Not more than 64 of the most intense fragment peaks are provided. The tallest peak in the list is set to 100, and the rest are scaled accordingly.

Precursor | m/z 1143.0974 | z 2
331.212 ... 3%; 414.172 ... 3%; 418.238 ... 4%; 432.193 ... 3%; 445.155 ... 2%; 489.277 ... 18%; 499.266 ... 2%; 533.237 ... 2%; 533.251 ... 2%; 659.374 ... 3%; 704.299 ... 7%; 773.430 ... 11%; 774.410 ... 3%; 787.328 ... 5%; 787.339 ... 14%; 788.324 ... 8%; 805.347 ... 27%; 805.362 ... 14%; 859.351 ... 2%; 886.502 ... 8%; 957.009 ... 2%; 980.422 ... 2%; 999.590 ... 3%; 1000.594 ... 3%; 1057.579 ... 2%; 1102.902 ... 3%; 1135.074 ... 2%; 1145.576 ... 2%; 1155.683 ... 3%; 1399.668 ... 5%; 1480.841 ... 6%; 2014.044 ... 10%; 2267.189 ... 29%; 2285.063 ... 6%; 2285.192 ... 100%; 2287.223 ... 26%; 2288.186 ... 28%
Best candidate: [Carbamidomethyl]-ITC[Carbamidomethyl]TNGTPIDGVLINAVASVGR, medium
Neutral mass: 2284.180 Da
Labelled peaks:
331.212 ... 3% (y3); 414.172 ... 3% (?); 418.238 ... 4% (y4); 432.193 ... 3% (b3); 445.155 ... 2% (?); 489.277 ... 18% (y5); 499.266 ... 2% (?); 533.237 ... 2% (b4); 533.251 ... 2% (?); 659.374 ... 3% (y7); 704.299 ... 7% (b6); 773.430 ... 11% (y8); 774.410 ... 3% (?); 787.328 ... 5% (?); 787.339 ... 14% (b7-H2O); 788.324 ... 8% (b7-NH3); 805.347 ... 27% (b7); 805.362 ... 14% (?); 859.351 ... 2% (?); 886.502 ... 8% (y9); 957.009 ... 2% (?); 980.422 ... 2% (?); 999.590 ... 3% (y10); 1000.594 ... 3% (y10 isotope); 1057.579 ... 2% (?); 1102.902 ... 3% (?); 1135.074 ... 2% (?); 1145.576 ... 2% (?); 1155.683 ... 3% (y12); 1399.668 ... 5% (b13); 1480.841 ... 6% (y15); 2014.044 ... 10% (y20); 2267.189 ... 29% (?); 2285.063 ... 6% (?); 2285.192 ... 100% (parent); 2287.223 ... 26% (?); 2288.186 ... 28% (?)

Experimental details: Protease for the digest: trypsin. Data acquired on timsTOF HT.